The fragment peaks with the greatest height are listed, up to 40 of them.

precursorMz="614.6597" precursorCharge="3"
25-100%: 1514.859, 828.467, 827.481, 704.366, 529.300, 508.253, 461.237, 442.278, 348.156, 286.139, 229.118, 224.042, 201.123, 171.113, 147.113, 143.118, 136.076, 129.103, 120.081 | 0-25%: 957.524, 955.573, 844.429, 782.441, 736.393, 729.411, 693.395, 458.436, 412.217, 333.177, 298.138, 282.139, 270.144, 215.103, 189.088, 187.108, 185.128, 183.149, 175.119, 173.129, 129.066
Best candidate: HEQILTYIDSLPVGEK
Assignment confidence: 0.90
Modifications: none
Theoretical neutral mass: 1840.9571 Da
Cleavages seen: 7 of 15
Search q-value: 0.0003
Species: Bacillus subtilis
Precursor neutral mass: 1840.957 Da
Order not shown by the fragments: H1-I4, L5-Y7, S10-L11, P12-V13, G14-E15
Fragment matches: 147.113 y1, 333.177 y3, 529.300 y5, 729.411 y7, 844.429 y8, 957.524 y9, 508.253 b4, 129.103 y1-H2O, 704.366 b6-H2O, 286.139 int. VGE, 136.076 imm. Y

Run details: The sample derives from Bacillus subtilis subsp. subtilis str. 168. The protease used was trypsin. Data acquired on Q Exactive.